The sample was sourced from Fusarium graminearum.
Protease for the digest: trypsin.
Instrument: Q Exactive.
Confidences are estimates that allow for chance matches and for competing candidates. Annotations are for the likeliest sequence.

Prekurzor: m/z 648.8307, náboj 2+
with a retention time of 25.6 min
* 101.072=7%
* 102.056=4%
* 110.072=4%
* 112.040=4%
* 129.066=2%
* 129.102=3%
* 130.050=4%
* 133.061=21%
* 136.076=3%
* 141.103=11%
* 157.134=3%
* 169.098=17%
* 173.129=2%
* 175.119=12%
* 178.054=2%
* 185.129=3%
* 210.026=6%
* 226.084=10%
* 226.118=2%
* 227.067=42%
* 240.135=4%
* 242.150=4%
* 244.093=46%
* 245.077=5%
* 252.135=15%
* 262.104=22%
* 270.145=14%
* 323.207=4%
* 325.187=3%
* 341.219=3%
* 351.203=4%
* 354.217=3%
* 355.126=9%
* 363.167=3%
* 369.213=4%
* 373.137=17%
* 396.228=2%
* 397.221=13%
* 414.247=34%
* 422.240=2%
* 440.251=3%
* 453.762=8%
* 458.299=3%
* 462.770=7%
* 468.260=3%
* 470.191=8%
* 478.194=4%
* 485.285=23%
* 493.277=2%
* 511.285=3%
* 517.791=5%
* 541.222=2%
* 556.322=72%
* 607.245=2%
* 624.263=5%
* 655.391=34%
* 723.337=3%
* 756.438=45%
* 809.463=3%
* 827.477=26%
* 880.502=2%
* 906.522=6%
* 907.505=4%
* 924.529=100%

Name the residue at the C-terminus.
Arginine (R)

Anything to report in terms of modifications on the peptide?
Yes. Modification(s): acetylation on the N-terminus.

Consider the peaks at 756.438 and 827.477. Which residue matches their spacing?
The separation is 71.039, consistent with alanine (A) at residue mass 71.037.

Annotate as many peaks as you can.
101.072 Imm-Q; 102.056 a1+; 130.050 b1+; 141.103 int(PA-CO); 169.098 int(PA); 175.119 y1+; 226.118 int(QP); 227.067 b2-H2O+; 240.135 int(AAP); 242.150 int(VAA); 244.093 int(DQ); 245.077 b2+; 252.135 int(PAT-H2O); 270.145 int(PAT); 355.126 b3-H2O+; 369.213 int(PATV); 373.137 b3+; 397.221 y4-NH3+; 414.247 y4+; 440.251 int(PATVA); 453.762 y10-H2O++; 462.770 y10++; 468.260 y5-NH3+; 470.191 b4+; 485.285 y5+; 517.791 y11-H2O++; 541.222 b5+; 556.322 y6+; 624.263 b6-H2O+; 655.391 y7+; 723.337 b7-H2O+; 756.438 y8+; 809.463 y9-H2O+; 827.477 y9+; 906.522 y10-H2O+; 907.505 y10-NH3+; 924.529 y10+

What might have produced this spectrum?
{"(+42.01)-SDQPATVAAPAAR": 0.99}

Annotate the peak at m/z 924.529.
Peak at m/z 924.529, assigned y10+: the last 10 residues (PATVAAPAAR), charge 1+.

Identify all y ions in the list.
y1, y4, y5, y6, y7, y8, y9 and y10.

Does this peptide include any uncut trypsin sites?
No missed cleavages.

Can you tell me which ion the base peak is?
m/z 924.529 represents y10+, namely the last 10 residues (PATVAAPAAR), charge 1+.